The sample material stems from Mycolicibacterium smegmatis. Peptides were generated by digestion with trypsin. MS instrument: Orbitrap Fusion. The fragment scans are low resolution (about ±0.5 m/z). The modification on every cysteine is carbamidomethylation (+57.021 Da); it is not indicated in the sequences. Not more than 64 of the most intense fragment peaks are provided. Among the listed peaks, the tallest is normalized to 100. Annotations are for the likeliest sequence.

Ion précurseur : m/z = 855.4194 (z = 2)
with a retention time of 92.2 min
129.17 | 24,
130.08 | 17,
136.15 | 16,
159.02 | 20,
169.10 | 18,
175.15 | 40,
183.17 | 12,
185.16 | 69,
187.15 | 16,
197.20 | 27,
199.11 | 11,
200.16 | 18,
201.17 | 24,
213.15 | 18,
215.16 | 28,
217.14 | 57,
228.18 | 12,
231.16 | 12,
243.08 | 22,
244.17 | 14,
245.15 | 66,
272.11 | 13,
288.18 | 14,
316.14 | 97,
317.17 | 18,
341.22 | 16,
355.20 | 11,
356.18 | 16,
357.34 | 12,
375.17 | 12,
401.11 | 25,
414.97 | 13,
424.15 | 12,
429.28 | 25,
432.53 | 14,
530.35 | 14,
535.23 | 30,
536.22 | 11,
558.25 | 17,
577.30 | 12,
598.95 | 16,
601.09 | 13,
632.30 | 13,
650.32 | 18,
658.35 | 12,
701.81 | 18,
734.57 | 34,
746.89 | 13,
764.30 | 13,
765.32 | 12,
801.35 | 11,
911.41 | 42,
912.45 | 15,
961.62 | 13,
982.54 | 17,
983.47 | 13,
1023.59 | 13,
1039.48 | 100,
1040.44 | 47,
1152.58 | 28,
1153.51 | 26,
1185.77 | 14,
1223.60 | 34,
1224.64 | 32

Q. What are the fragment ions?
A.
ion	m/z
y1	175.15
a2	215.16
b2	243.08
y2	288.18
y3	375.17
a5	530.35
y4	535.23
y4 isotope	536.22
b5	558.25
y5-H2O	632.30
y5	650.32
y13++	734.57
y6	764.30
y7	911.41
y7 isotope	912.45
y8	982.54
y8 isotope	983.47
y9	1039.48
y9 isotope	1040.44
y10	1152.58
y11	1223.60
y11 isotope	1224.64

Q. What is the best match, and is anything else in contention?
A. LEPFALGAFNDCSIR
Assignment confidence: confident, 99%

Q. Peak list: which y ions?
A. y1, y2, y3, y4, y5, y6, y7, y8, y9, y10, y11 and y13.

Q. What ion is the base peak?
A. m/z 1039.48 is assigned as y9, that is, the last 9 residues (GAFNDCSIR), charge 1+.

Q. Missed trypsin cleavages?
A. Missed sites: 0.

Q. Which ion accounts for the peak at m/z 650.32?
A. Peak at m/z 650.32, assigned y5: the last 5 residues (DCSIR), charge 1+.